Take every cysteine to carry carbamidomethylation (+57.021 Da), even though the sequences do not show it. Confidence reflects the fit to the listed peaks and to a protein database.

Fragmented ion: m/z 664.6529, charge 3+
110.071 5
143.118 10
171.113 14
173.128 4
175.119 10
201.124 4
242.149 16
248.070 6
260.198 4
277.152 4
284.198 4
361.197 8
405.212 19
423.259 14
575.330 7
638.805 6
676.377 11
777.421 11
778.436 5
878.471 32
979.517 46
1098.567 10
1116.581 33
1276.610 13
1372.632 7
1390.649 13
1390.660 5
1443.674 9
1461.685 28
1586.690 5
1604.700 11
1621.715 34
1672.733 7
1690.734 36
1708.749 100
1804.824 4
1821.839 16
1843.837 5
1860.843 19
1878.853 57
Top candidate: LGLSCANCHTTTTTLWR [very strong, 99%]
Modifications: only the fixed ones
Molecular formula: C83H134N26O27S2
Bond coverage: 15 of 16
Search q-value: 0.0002
Order not shown by the fragments: T14-L15
What each peak is:
- imm(H), 110.071
- a(2), 143.118
- b(2), 171.113
- internal LS-CO, 173.128
- y(1), 175.119
- internal LS, 201.124
- internal SC, 248.070
- b(3), 284.198
- y(2), 361.197
- y(4), 575.330
- y(10)++, 638.805
- y(5), 676.377
- y(6), 777.421
- y(7), 878.471
- y(8), 979.517
- y(9)-H2O, 1098.567
- y(9), 1116.581
- y(10), 1276.610
- y(11)-H2O, 1372.632
- y(11), 1390.649
- y(12)-H2O, 1443.674
- y(12), 1461.685
- y(13)-NH3, 1604.700
- y(13), 1621.715
- y(14)-H2O, 1690.734
- y(14), 1708.749
- y(15), 1821.839
- y(16)-H2O, 1860.843
- y(16), 1878.853

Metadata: Proteins were proteolysed with trypsin. Instrument of acquisition: Orbitrap Fusion Lumos.